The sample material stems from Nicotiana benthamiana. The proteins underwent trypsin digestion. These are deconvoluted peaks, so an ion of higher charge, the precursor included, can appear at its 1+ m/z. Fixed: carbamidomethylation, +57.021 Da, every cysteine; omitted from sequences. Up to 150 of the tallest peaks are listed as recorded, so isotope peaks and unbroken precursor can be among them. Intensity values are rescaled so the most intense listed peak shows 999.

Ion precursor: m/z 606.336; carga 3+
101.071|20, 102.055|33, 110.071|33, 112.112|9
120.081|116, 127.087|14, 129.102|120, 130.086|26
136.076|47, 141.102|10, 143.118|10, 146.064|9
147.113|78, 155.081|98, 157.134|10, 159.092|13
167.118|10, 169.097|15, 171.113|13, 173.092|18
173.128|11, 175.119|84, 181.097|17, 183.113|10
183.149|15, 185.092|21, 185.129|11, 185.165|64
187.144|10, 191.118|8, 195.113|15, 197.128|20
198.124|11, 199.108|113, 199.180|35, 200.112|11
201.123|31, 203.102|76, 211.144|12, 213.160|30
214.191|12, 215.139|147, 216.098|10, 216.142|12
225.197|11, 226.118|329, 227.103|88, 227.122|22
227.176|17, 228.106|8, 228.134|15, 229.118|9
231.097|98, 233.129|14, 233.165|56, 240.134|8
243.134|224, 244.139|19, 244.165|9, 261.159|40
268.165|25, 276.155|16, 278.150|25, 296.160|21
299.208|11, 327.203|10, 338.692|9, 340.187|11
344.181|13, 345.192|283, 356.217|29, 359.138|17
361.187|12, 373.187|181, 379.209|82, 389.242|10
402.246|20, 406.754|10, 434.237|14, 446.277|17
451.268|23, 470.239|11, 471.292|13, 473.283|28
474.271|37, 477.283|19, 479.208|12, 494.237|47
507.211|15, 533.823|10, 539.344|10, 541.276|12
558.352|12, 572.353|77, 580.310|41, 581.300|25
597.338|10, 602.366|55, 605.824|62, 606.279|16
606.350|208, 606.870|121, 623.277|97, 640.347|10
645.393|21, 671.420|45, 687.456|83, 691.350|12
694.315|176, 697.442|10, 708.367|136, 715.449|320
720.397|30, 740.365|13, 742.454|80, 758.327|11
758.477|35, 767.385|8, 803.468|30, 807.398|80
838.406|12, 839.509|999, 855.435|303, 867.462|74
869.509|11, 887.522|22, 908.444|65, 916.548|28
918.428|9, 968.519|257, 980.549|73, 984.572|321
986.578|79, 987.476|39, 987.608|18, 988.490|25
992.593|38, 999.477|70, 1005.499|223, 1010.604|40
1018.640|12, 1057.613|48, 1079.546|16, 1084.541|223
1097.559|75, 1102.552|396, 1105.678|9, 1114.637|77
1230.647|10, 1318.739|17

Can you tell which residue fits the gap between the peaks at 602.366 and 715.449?
The peaks are 113.083 apart, matching leucine or isoleucine (L/I) with residue mass 113.084.

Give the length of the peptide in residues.
Residues: 17.

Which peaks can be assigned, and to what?
y1 at 175.119; y3 at 379.209; y4 at 494.237; y5 at 623.277; y6 at 694.315; y7 at 807.398; y8 at 908.444; y9 at 1005.499; y10 at 1102.552; b6 at 602.366; b7 at 715.449; b8++ at 406.754; b10 at 1010.604; y10-H2O at 1084.541; b4-NH3 at 471.292; b7-H2O at 697.442; b9-H2O++ at 446.277; b10-H2O at 992.593; b11-H2O at 1105.678; a2 at 214.191; a7 at 687.456; int. GGL at 228.134; int. GLP at 268.165; int. PPT-H2O at 278.150; int. PPT at 296.160; int. VGGL at 327.203; int. FVGG at 361.187; imm E at 102.055; imm F at 120.081

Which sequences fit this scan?
- KIFVGGLPPTLAEDGFR: 0.99